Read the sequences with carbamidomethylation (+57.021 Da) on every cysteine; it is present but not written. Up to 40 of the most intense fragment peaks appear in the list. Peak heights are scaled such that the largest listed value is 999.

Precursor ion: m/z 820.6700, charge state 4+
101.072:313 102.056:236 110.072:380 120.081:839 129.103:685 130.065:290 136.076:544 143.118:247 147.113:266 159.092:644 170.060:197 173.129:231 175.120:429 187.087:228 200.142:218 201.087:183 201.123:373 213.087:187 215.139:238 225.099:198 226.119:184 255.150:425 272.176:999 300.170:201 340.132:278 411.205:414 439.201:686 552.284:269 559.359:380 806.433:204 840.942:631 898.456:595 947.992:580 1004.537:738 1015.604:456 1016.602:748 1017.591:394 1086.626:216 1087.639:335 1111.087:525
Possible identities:
  WIQ[Deamidated]EAETTVNVLVDASHRENALQDSILAR (confidence 0.50)
  WIQEAETTVNVLVDASHRENALQDSILAR via the M+1 peak (confidence 0.30)
  WIQEAETTVN[Deamidated]VLVDASHRENALQDSILAR (confidence 0.10)
Protein's organism: Homo sapiens
Labelled peaks under the best match: {"101.072": "imm(Q)", "102.056": "imm(E)", "110.072": "imm(H)", "159.092": "imm(W)", "173.129": "internal TV-28", "175.120": "y1", "201.087": "internal EA", "201.123": "internal TV", "225.099": "internal SH", "272.176": "a2", "300.170": "b2", "411.205": "b3-18", "559.359": "y5", "840.942": "y15^2", "898.456": "y16^2", "947.992": "y17^2", "1004.537": "y18^2", "1111.087": "y20^2"}

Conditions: The sample was prepared from Homo sapiens. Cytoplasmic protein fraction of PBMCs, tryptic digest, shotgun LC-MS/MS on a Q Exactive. Experimental condition: material: peripheral blood mononuclear cells; treatment: inflammatory stimulation plus dexamethasone; extract: cytoplasmic proteins. Digestion protease: trypsin. Tandem mass spectra were obtained by HCD.